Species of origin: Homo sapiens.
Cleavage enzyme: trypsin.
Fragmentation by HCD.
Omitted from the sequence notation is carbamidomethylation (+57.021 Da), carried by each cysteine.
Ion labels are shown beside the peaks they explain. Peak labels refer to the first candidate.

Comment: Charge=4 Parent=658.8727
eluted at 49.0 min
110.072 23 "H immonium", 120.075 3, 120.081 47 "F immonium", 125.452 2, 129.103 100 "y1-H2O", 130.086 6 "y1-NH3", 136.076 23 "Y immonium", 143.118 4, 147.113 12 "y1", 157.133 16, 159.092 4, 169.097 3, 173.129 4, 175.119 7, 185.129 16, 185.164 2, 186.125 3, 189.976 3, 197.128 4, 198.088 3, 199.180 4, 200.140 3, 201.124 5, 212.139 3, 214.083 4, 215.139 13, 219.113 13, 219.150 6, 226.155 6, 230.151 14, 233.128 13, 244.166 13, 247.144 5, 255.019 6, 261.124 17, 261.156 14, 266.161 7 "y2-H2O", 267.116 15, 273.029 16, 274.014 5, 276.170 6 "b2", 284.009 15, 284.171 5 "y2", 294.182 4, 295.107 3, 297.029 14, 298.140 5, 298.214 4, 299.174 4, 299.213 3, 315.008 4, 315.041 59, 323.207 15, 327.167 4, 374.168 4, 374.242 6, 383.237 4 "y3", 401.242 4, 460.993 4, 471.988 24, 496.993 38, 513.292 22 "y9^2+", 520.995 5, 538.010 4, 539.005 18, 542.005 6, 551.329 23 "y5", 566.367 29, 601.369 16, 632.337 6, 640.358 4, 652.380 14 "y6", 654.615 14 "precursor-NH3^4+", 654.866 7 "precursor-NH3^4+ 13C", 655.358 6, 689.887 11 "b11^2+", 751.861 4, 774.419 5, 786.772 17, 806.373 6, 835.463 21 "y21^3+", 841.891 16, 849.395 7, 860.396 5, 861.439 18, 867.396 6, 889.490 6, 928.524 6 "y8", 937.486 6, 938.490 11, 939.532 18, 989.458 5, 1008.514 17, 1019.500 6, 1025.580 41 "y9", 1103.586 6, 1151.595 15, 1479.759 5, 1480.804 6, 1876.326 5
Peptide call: KFVFRPELFDVTKPYITPAVHK
P(correct): 0.90
Modified residues: none | Protein: N(6)-adenine-specific methyltransferase METTL4 (METTL4, Q8N3J2) | Organism: Homo sapiens | Measured neutral mass: 2631.462 Da | Order taken from the database: V3-V11, T12-K13, Y15-I16, P18-A19